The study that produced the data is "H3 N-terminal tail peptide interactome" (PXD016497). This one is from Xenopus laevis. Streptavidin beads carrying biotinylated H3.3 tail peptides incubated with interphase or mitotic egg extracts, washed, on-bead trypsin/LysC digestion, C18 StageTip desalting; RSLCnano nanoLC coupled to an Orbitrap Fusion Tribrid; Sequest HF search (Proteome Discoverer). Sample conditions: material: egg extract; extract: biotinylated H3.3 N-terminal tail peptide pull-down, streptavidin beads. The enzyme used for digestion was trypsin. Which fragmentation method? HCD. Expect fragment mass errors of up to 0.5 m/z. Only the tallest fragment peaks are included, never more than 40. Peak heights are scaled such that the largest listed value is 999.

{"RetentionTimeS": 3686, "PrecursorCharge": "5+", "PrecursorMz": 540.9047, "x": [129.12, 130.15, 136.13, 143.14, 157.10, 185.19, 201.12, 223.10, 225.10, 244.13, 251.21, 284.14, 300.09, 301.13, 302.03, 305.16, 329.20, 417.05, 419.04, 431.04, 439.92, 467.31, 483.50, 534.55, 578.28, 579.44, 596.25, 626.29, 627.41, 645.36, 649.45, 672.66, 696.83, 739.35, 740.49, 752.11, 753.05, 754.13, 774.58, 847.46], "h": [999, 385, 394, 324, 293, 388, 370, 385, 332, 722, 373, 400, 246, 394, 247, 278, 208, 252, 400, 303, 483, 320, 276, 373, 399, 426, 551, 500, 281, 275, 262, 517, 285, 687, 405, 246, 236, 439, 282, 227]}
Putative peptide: HLESEVGVLQKEKEELILALHSAK (very likely, 90%)
Modified residues: none | Formula: C120H202N32O38 | Cleavages seen: 9 of 23 | Measured neutral mass: 2699.487 Da | Residues whose order the peaks leave open: H1-L2, V6-G7, V8-E15, A19-L20, S22-K24
Interpreted peaks: y3 at 305.16, y6 at 626.29, y9^2+ at 483.50, y21^3+ at 774.58, b2 at 251.21, b4 at 467.31, b5 at 596.25, b7 at 752.11, b15^3+ at 579.44, b20^3+ at 754.13, y1-18 at 129.12, a2 at 223.10, y7 or b13^2+ at 739.35